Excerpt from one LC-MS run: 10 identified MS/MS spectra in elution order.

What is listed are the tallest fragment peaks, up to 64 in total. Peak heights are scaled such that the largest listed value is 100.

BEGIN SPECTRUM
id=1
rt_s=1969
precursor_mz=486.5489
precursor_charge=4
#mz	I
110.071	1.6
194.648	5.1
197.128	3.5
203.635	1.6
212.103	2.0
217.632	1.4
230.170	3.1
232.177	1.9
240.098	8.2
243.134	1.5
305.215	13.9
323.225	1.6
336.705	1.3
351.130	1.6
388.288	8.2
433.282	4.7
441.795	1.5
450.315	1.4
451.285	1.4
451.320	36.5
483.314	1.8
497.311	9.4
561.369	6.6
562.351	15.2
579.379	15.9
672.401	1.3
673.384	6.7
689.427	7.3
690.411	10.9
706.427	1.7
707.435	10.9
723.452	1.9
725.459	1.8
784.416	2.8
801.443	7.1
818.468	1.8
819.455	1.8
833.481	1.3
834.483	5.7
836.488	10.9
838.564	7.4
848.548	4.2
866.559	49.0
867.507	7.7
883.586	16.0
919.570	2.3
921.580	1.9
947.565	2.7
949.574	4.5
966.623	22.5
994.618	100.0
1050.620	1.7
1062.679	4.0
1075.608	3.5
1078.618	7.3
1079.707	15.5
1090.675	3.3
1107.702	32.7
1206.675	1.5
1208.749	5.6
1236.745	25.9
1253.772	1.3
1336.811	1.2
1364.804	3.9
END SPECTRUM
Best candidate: (tmtpro)-EK(tmtpro)QIEQQK(tmtpro) 99%
Monoisotopic mass: 1942.1669 Da; Observed mass: 1942.166 Da
Peak labels: 994.62 -> b3 | 866.56 -> b2 | 451.32 -> y1 | 1107.70 -> b4 | 1236.75 -> b5 | 966.62 -> a3 | 579.38 -> y2 | 1079.71 -> a4 | 562.35 -> y2-NH3 | 305.22 -> cleaved tag | 690.41 -> y3-NH3 | 707.44 -> y3 | 838.56 -> a2 | 689.43 -> y3-H2O | 561.37 -> y2-H2O | 1208.75 -> a5 | 848.55 -> b2-H2O | 1364.80 -> b6 | 1090.68 -> b4-NH3 | 818.47 -> y4-H2O | 819.46 -> y4-NH3 | 243.13 -> int IE | 1336.81 -> a6

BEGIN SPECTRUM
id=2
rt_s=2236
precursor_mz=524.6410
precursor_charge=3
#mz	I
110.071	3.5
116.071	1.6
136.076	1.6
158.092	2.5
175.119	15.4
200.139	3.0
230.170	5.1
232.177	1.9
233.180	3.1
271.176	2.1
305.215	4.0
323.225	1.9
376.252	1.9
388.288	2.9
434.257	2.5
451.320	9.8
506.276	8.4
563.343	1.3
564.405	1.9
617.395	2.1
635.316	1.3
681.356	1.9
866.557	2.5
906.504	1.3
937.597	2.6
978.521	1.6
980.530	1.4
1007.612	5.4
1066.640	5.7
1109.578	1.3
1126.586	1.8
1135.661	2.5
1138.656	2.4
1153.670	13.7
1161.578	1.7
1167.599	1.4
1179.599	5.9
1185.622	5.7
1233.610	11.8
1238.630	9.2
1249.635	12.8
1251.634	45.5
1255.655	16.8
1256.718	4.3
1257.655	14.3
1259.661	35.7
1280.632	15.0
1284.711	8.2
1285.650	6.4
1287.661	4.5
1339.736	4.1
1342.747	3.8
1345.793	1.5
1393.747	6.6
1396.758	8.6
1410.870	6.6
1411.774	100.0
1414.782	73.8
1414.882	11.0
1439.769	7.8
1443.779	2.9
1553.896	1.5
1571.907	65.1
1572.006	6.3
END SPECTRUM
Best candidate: (tmtpro)-EK(tmtpro)AESMLR 90%
Monoisotopic mass: 1570.8998 Da; Species: Rattus norvegicus; Observed mass: 1570.901 Da
Peak labels: 1571.91 -> p | 175.12 -> y1 | 1153.67 -> b5 | 506.28 -> y4 | 1284.71 -> b6 | 1066.64 -> b4 | 1256.72 -> a6 | 305.22 -> cleaved tag | 937.60 -> b3 | 434.26 -> b1 | 1135.66 -> b5-H2O | 866.56 -> b2 | 158.09 -> y1-NH3 | 1138.66 -> y7 | 271.18 -> y2-NH3 | 635.32 -> y5

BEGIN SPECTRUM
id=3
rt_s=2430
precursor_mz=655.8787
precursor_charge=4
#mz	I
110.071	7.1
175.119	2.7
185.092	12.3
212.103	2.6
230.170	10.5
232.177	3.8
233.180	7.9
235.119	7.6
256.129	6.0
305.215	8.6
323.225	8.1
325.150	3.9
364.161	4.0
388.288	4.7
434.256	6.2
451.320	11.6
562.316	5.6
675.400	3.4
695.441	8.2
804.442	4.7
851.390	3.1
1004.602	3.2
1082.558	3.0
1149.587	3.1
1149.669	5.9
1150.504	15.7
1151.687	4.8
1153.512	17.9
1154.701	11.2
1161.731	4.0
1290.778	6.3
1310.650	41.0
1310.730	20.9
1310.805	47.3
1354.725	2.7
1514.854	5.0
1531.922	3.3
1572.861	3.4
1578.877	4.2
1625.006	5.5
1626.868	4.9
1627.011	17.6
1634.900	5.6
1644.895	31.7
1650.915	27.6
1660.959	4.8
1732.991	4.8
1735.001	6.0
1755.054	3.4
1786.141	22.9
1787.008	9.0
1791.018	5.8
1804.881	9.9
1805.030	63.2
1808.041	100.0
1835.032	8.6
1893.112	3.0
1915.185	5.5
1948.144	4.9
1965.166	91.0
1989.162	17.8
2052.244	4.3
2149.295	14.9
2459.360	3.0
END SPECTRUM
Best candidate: (ac)-AAASEPHEPEK(tmtpro)K(tmtpro)PFK(tmtpro) 90%
Monoisotopic mass: 2619.4842 Da; Species: Rattus norvegicus; Observed mass: 2619.486 Da
Peak labels: 1786.14 -> y7 | 2149.30 -> y10 | 185.09 -> b2 | 451.32 -> y1 | 305.22 -> cleaved tag | 695.44 -> y3 | 110.07 -> immonium H | 256.13 -> b3 | 1915.19 -> y8 | 2052.24 -> y9 | 325.15 -> b4-H2O

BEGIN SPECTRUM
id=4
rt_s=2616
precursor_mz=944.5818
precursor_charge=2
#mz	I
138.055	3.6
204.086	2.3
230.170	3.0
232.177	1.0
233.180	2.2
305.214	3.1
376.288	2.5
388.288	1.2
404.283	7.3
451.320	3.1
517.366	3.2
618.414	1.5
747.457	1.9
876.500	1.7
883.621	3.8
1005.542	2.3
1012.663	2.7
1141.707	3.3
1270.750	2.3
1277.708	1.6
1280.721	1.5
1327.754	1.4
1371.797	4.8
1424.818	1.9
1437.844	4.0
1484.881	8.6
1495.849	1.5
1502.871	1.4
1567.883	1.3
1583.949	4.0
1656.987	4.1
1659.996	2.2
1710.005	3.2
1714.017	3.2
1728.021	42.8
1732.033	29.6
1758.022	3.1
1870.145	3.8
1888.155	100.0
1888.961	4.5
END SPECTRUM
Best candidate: (tmtpro)-VLTEEEK(tmtpro)K(tmtpro) 99%
Monoisotopic mass: 1887.1499 Da; Species: Rattus norvegicus; Observed mass: 1887.149 Da
Peak labels: 1888.16 -> p | 1484.88 -> y7 | 404.28 -> b1 | 1371.80 -> y6 | 1437.84 -> b7 | 883.62 -> y2 | 1141.71 -> y4 | 517.37 -> b2 | 451.32 -> y1 | 305.21 -> cleaved tag | 1012.66 -> y3 | 376.29 -> a1 | 1005.54 -> b6 | 1270.75 -> y5 | 747.46 -> b4 | 876.50 -> b5 | 618.41 -> b3

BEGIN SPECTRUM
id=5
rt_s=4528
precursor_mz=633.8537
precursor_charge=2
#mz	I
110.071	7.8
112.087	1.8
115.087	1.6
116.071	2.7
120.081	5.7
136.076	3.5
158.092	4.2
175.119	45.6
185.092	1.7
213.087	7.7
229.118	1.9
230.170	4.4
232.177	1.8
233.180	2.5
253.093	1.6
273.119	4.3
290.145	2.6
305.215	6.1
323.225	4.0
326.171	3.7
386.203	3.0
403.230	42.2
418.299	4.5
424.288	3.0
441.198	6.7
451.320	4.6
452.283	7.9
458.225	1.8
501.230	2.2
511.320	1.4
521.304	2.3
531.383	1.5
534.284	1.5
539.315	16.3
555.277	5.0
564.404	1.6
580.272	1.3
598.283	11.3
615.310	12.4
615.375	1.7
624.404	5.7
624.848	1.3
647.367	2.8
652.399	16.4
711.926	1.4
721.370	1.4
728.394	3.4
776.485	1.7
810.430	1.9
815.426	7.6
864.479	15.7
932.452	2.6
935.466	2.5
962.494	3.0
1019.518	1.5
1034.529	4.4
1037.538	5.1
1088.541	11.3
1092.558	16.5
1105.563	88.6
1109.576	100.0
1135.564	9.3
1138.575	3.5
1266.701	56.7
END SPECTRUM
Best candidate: (tmtpro)-FSIPDLDR 99%
Monoisotopic mass: 1265.6940 Da; Species: Rattus norvegicus; Observed mass: 1265.693 Da
Peak labels: 1266.70 -> p | 175.12 -> y1 | 403.23 -> y3 | 652.40 -> b3 | 539.32 -> b2 | 864.48 -> b5 | 615.31 -> y5 | 598.28 -> y5-NH3 | 452.28 -> b1 | 815.43 -> y7 | 441.20 -> int PDLD | 305.22 -> cleaved tag | 624.40 -> a3 | 120.08 -> immonium F | 273.12 -> y2-NH3 | 158.09 -> y1-NH3 | 326.17 -> int IPD | 728.39 -> y6 | 386.20 -> y3-NH3 | 424.29 -> a1 | 290.15 -> y2 | 521.30 -> b2-H2O | 501.23 -> y4-NH3 | 112.09 -> immonium R-NH3 | 511.32 -> a2 | 624.85 -> p-H2O++

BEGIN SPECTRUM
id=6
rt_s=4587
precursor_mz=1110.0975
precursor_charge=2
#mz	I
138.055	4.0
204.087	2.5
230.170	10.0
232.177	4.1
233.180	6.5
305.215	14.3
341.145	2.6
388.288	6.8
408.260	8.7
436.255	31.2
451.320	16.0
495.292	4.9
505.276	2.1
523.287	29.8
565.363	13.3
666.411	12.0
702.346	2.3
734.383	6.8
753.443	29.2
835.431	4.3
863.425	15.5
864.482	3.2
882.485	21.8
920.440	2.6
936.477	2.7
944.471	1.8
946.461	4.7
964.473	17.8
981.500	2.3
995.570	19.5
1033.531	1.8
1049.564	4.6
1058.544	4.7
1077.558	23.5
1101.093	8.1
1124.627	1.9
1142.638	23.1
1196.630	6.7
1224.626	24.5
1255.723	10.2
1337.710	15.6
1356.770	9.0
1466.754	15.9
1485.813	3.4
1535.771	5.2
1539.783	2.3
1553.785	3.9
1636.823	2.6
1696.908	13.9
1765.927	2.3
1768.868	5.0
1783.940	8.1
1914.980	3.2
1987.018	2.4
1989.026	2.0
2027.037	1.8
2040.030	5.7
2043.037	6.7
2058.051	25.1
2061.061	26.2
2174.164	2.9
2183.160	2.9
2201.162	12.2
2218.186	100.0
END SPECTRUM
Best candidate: (tmtpro)-MSPNETLFLESTNK(tmtpro) 99%
Monoisotopic mass: 2218.1801 Da; Species: Rattus norvegicus; Observed mass: 2218.180 Da
Peak labels: 436.26 -> b1 | 523.29 -> b2 | 753.44 -> y4 | 1224.63 -> b8 | 1077.56 -> b7 | 1142.64 -> y7 | 882.49 -> y5 | 995.57 -> y6 | 964.47 -> b6 | 451.32 -> y1 | 1466.75 -> b10 | 1337.71 -> b9 | 863.43 -> b5 | 305.22 -> cleaved tag | 1696.91 -> y12 | 565.36 -> y2 | 666.41 -> y3 | 1255.72 -> y8 | 1356.77 -> y9 | 408.26 -> a1 | 1101.09 -> p-H2O++ | 1783.94 -> y13 | 734.38 -> b4 | 1196.63 -> a8 | 1535.77 -> b11-H2O | 1768.87 -> b13 | 495.29 -> a2 | 946.46 -> b6-H2O | 1049.56 -> a7 | 835.43 -> a5 | 1553.79 -> b11 | 1485.81 -> y10 | 864.48 -> y5-H2O | 936.48 -> a6 | 341.15 -> int PNE | 1636.82 -> b12-H2O | 702.35 -> int PNETLF | 1765.93 -> y13-H2O | 505.28 -> b2-H2O | 1124.63 -> y7-H2O

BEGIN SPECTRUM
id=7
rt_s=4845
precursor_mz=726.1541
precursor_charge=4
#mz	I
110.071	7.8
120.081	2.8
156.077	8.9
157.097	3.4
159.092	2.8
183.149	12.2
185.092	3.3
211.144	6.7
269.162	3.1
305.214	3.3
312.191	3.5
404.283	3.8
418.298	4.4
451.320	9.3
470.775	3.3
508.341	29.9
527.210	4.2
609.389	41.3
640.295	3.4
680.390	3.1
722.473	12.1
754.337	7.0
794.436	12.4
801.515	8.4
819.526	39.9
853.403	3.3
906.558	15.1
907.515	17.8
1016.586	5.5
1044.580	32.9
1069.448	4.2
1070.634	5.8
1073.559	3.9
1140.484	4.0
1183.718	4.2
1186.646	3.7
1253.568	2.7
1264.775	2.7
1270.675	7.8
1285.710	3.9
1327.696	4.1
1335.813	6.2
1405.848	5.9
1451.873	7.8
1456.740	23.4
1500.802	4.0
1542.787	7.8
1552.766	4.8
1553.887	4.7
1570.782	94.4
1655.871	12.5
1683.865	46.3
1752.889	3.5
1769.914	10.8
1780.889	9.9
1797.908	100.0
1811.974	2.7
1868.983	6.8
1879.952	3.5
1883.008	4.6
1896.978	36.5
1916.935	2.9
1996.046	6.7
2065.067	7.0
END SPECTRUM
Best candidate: (tmtpro)-VNFEIHPEGENINVVSPLTGK(tmtpro) 99%
Monoisotopic mass: 2900.5893 Da; Observed mass: 2900.587 Da
Peak labels: 1797.91 -> b13 | 1570.78 -> b11 | 1683.87 -> b12 | 609.39 -> y3 | 819.53 -> y5 | 1896.98 -> b14 | 1044.58 -> b6 | 508.34 -> y2 | 1456.74 -> b10 | 907.52 -> b5 | 906.56 -> y6 | 1655.87 -> a12 | 794.44 -> b4 | 183.15 -> int PL-CO | 722.47 -> y4 | 1769.91 -> a13 | 1780.89 -> b13-NH3 | 451.32 -> y1 | 801.52 -> y5-H2O | 1270.68 -> b8 | 110.07 -> immonium H | 1542.79 -> a11 | 2065.07 -> b16-H2O | 1868.98 -> a14 | 211.14 -> int PL | 1996.05 -> b15 | 1016.59 -> a6 | 1552.77 -> b11-H2O | 527.21 -> int PEGEN | 1327.70 -> b9 | 404.28 -> b1 | 1879.95 -> b14-NH3 | 312.19 -> int PLT | 157.10 -> int SP-CO | 640.30 -> int PEGENI | 305.21 -> cleaved tag | 185.09 -> int SP | 120.08 -> immonium F
Another precursor seems to contribute: (tmtpro)-K(tmtpro)IEDLGAAM(ox)EEALILDNK(tmtpro), charge 4, m/z 726.17; its peaks: 680.39 -> y3 | 1264.78 -> b6 | 1335.81 -> b7 | 1553.89 -> b9 | 1811.97 -> b11 | 1883.01 -> b12

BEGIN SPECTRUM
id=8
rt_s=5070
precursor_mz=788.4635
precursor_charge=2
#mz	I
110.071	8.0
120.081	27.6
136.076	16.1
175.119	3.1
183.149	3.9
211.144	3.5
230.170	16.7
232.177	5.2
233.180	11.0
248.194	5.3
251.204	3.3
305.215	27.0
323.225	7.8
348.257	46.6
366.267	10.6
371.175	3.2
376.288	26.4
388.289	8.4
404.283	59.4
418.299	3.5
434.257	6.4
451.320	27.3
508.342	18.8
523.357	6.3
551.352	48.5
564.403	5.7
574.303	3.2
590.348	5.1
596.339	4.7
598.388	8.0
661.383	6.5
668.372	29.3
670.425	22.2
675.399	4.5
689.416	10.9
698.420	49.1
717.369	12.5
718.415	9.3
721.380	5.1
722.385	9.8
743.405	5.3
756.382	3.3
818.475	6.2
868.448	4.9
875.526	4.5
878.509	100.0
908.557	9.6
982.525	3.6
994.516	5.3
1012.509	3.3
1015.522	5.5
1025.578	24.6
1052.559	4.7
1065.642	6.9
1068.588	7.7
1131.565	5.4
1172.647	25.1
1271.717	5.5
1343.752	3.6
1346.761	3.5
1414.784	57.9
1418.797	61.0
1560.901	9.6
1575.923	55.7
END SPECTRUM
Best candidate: (tmtpro)-VFFPLC(cam)GK(tmtpro) 99%
Monoisotopic mass: 1574.9140 Da; Observed mass: 1574.912 Da
Peak labels: 878.51 -> y5 | 404.28 -> b1 | 1575.92 -> p | 698.42 -> b3 | 551.35 -> b2 | 668.37 -> y3 | 120.08 -> immonium F | 451.32 -> y1 | 305.22 -> cleaved tag | 376.29 -> a1 | 1172.65 -> y7 | 1025.58 -> y6 | 670.43 -> a3 | 508.34 -> y2 | 908.56 -> b5 | 1068.59 -> b6 | 523.36 -> a2 | 183.15 -> int PL-CO | 211.14 -> int PL | 371.18 -> int PLC(cam)

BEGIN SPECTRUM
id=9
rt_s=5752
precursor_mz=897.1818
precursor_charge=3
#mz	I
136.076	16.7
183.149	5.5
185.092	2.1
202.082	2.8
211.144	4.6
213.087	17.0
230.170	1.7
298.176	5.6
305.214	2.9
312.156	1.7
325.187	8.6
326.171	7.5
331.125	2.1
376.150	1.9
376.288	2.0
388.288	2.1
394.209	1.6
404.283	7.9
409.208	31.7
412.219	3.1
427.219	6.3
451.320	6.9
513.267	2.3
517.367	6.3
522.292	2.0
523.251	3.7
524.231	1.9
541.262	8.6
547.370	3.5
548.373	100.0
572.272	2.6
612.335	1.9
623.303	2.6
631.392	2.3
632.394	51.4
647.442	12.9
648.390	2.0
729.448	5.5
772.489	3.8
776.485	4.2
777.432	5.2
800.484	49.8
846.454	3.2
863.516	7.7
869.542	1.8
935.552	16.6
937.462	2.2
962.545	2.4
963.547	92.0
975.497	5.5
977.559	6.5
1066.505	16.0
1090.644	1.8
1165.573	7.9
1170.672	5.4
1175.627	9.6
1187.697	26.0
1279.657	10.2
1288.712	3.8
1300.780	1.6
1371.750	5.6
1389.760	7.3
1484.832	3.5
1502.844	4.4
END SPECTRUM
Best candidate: (tmtpro)-VLDPAYPDITLPLNSEVPK(tmtpro) 99%
Monoisotopic mass: 2688.5235 Da; Species: Rattus norvegicus; Observed mass: 2688.524 Da
Peak labels: 548.37 -> y2 | 963.55 -> b6 | 632.39 -> b3 | 800.48 -> b5 | 1187.70 -> y8 | 213.09 -> int DP | 136.08 -> immonium Y | 935.55 -> a6 | 647.44 -> y3 | 1175.63 -> b8 | 541.26 -> int PLNSE | 325.19 -> int PLN | 404.28 -> b1 | 863.52 -> y5 | 326.17 -> int LDP | 1389.76 -> b10 | 451.32 -> y1 | 977.56 -> y6 | 517.37 -> b2 | 427.22 -> int PDIT | 1371.75 -> b10-H2O | 183.15 -> int LP-CO | 729.45 -> b4 | 1170.67 -> y8-NH3 | 211.14 -> int LP | 1502.84 -> b11 | 776.49 -> y4 | 1288.71 -> b9 | 772.49 -> a5 | 1484.83 -> b11-H2O | 412.22 -> int PLNS | 305.21 -> cleaved tag | 202.08 -> int NS | 185.09 -> int DP-CO | 331.13 -> int NSE | 376.29 -> a1 | 376.15 -> int YPD | 1090.64 -> y7 | 1300.78 -> y9

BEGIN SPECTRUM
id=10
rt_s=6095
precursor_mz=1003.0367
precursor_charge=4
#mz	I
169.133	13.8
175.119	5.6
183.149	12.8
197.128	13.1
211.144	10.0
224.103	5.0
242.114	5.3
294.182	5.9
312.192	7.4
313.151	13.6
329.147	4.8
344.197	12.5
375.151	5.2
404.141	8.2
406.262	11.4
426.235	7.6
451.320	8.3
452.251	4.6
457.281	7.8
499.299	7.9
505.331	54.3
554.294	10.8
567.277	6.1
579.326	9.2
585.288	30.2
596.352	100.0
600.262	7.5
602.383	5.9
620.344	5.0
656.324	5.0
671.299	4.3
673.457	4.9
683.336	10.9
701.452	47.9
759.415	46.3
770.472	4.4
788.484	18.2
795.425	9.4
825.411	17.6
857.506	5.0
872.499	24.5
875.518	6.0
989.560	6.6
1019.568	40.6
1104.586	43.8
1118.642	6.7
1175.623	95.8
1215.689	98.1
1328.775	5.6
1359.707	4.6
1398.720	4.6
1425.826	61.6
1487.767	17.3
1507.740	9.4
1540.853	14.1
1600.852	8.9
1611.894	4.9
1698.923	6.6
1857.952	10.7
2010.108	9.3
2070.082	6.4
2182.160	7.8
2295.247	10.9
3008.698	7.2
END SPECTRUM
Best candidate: (tmtpro)-TVPVSSNDAPSGALQEAAPLTSADPLPVFLYPPVQR 99%
Monoisotopic mass: 4008.1169 Da; Species: Rattus norvegicus; Observed mass: 4008.118 Da
Peak labels: 596.35 -> y5 | 1215.69 -> y10 | 1175.62 -> b9 | 1425.83 -> y12 | 505.33 -> b2 | 701.45 -> b4 | 759.42 -> y6 | 1104.59 -> b8 | 1019.57 -> y8 | 585.29 -> int PLTSAD | 872.50 -> y7 | 788.48 -> b5 | 1487.77 -> b13 | 1540.85 -> y13 | 169.13 -> int VP-CO | 313.15 -> int APSG | 197.13 -> int VP | 183.15 -> int PL-CO | 344.20 -> int PVF | 406.26 -> b1 | 554.29 -> int PSGALQ | 1857.95 -> b16 | 211.14 -> int PL | 2010.11 -> y18 | 579.33 -> y5-NH3 | 1600.85 -> b14 | 404.14 -> int SSND | 499.30 -> y4 | 457.28 -> int LPVF | 426.24 -> int PSGAL | 600.26 -> int PVSSND | 312.19 -> int PLT | 1118.64 -> y9 | 1698.92 -> y15 | 989.56 -> b7 | 875.52 -> b6 | 294.18 -> int PPV | 602.38 -> b3 | 1328.78 -> y11 | 175.12 -> y1 | 242.11 -> int PSG | 375.15 -> int TSAD | 857.51 -> b6-H2O | 620.34 -> int PVFLY | 224.10 -> int PSG-H2O | 1611.89 -> y14 | 673.46 -> a4 | 329.15 -> int QEA | 1359.71 -> b11 | 1398.72 -> b12-H2O | 770.47 -> b5-H2O

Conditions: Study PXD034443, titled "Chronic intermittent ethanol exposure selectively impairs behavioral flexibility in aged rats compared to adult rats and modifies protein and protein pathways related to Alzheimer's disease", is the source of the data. The material is from Rattus norvegicus. Experimental condition: material: hippocampus; time: aged (70 weeks old at start); tmt mix: ethanol gavage and water gavage rats; fraction: 4. Digestion: trypsin. Measured on Q Exactive HF.